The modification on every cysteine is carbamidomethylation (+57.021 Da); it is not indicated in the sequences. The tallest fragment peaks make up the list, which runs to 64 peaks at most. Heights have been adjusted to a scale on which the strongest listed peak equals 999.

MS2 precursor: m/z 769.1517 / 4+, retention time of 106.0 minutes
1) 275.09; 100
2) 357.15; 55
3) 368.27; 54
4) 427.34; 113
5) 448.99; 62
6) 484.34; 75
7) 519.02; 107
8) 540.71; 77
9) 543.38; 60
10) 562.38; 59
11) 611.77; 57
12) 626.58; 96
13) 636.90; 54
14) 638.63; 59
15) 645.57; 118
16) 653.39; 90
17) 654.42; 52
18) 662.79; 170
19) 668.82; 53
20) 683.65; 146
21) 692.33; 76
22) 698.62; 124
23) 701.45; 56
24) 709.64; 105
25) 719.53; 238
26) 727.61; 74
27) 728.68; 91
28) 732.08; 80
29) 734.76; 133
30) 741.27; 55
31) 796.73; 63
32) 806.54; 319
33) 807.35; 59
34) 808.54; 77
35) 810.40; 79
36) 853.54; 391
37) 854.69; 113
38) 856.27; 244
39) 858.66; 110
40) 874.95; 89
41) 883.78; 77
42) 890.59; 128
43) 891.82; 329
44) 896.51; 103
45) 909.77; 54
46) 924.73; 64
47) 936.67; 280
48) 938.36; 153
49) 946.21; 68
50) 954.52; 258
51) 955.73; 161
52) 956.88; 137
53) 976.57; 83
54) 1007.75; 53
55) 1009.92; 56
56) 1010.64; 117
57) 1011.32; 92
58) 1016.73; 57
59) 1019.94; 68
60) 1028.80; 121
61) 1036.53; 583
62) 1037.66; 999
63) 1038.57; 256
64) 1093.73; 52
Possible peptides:
  ALSDHHVYLEGTLLKPNMVTPGHACAIK as its M+1 isotope (confidence 70%)
  ALSDHHVYLEGTLLKPN(deam)MVTPGHACAIK (confidence 10%)
Annotation (top candidate):
427.34,y8++
519.02,b9++
562.38,y5+
698.62,y13++
853.54,y8+
854.69,y8+ M+1
896.51,y24+++
954.52,y9+
976.57,b27+++
1036.53,b9+

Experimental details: The sample analysed here came from Bos taurus. The sample: material: brain cortex; health: healthy; treatment: aged (16-24 years). Digestion was done with trypsin. Acquired on LTQ Orbitrap with CID. Fragment masses are of low resolution, good to about 0.5 m/z.